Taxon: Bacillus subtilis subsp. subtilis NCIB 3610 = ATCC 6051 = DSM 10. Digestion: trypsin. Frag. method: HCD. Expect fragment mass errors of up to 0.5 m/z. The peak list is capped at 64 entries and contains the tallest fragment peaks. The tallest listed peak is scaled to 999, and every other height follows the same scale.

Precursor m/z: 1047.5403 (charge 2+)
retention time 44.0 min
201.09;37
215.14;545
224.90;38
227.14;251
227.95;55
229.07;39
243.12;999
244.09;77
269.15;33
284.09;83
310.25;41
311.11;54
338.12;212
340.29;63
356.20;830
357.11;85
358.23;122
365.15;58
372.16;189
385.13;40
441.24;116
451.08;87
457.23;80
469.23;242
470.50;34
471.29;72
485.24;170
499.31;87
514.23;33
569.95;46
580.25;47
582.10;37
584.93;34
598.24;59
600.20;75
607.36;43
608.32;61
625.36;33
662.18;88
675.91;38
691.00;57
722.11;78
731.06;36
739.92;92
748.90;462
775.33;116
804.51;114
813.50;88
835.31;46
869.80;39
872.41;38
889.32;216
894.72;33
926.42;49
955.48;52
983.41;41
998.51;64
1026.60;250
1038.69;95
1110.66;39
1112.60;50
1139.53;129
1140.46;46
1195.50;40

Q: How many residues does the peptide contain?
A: A total of 17 residues.

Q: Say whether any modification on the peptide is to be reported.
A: None to report.

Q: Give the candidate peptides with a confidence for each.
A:
- EIILEPMEIHNLYNTHK (99%)

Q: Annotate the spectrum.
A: 284.09 y2, 385.13 y3, 499.31 y4, 662.18 y5, 775.33 y6, 889.32 y7, 1026.60 y8, 1139.53 y9, 748.90 y12^2+, 813.50 y13^2+, 926.42 y15^2+, 243.12 b2, 356.20 b3, 469.23 b4, 598.24 b5, 955.48 b8, 872.41 y7-NH3, 739.92 y12-H2O^2+, 804.51 y13-H2O^2+, 338.12 b3-H2O, 451.08 b4-H2O, 580.25 b5-H2O, 215.14 a2, 441.24 a4, 1038.69 precursor-H2O^2+, 357.11 b3 isotope, 1140.46 y9 isotope

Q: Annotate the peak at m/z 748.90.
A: The annotation at m/z 748.90 is y12^2+, which stands for the last 12 residues (PMEIHNLYNTHK), charge 2+.

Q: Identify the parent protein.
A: Putative oligopeptide transport ATP-binding protein YkfD (ykfD, C0SP98), residues 109 to 125.

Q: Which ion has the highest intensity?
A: m/z 243.12: b2, the first 2 residues (EI), charge 1+.